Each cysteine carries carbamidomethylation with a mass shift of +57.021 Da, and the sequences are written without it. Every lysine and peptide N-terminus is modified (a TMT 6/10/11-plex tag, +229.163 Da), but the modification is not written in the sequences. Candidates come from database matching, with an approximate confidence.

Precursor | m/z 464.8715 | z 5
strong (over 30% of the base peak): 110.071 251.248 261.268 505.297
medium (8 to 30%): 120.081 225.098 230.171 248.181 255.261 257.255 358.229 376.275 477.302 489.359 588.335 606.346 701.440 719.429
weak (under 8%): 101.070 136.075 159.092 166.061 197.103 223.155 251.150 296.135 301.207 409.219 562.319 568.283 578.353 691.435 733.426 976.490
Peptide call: AGFTLHSAIHQARPDIK
Match probability: 99%
PTMs: only the fixed ones | Precursor mass error: -0.3 ppm | Explained intensity: 70% | Bond coverage: 8 of 16 | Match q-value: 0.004 | Organism: Mytilus galloprovincialis | Precursor neutral mass: 2319.321 Da | Stretches of unproven order: H6-R13, P14-D15
Annotated peaks:
376.275: y1
489.359: y2
701.440: y4
301.207: b1
358.229: b2
505.297: b3
606.346: b4
719.429: b5
588.335: b4-H2O
477.302: a3
578.353: a4
691.435: a5
197.103: internal HS-CO
223.155: internal LH-CO
225.098: internal HS
251.150: internal LH
296.135: internal HSA
409.219: internal LHSA
101.070: imm(Q)
110.071: imm(H)
120.081: imm(F)
230.171: cleaved tag

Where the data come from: Biological source: Mytilus galloprovincialis. The proteins were cleaved with trypsin. The instrument used was LTQ Orbitrap Elite.